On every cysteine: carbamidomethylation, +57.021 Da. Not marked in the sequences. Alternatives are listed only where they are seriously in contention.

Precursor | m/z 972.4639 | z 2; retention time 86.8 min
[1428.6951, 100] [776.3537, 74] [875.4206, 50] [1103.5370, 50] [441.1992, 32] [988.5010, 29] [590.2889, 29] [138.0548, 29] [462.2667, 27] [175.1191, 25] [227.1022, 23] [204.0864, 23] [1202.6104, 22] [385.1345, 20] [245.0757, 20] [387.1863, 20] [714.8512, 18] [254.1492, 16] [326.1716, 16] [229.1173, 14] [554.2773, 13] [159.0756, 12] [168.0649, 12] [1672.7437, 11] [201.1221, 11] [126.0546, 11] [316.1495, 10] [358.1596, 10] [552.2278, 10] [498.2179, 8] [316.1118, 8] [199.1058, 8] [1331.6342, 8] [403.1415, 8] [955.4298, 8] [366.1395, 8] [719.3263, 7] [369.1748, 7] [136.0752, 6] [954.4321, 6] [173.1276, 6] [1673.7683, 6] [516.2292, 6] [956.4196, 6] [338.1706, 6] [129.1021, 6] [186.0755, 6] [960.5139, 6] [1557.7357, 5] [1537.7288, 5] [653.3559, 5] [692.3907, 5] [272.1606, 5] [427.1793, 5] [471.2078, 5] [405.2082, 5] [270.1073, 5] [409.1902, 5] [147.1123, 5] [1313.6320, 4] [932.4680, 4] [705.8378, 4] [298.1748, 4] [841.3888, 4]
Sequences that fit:
1. ASIDEPEVDIVGEGQTER (99%)
Precursor mass error: +0.7 ppm | Explained intensity: 73% | Backbone bonds with an ion: 14 of 17 | Protein match: ABC-type organic anion transporter ABCA8B (Abca8b, Q8K440) | Location: 793-810
Interpreted peaks:
159.0756	b2
173.1276	internal SI-CO
175.1191	y1
199.1058	internal EP-CO
201.1221	internal SI
227.1022	internal EP
229.1173	internal ID
245.0757	internal DE
254.1492	b3-H2O
272.1606	b3
316.1495	internal SID
326.1716	internal PEV
358.1596	internal IDE
369.1748	b4-H2O
387.1863	b4
405.2082	y3
441.1992	internal PEVD
498.2179	b5-H2O
516.2292	b5
554.2773	internal PEVDI
590.2889	y5
705.8378	y13-H2O^2+
714.8512	y13^2+
719.3263	y6
776.3537	y7
841.3888	b8
875.4206	y8
956.4196	b9
988.5010	y9
1103.5370	y10
1202.6104	y11
1313.6320	y12-H2O
1331.6342	y12
1428.6951	y13
1557.7357	y14
1672.7437	y15

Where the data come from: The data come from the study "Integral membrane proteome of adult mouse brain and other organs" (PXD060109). Organism(s): Mus musculus. Label-free quantitative proteomics of integral membrane fractions from brain and other organs of adult wild-type mice, used to compare the abundance of calcium transport systems (PMCA, NCX, SERCA) across tissues. There is one run per tissue. Sample conditions: genotype: wild type; material: skeletal muscle; extract: integral membrane fraction (carbonate-extracted); time: adult. The digesting enzyme was trypsin.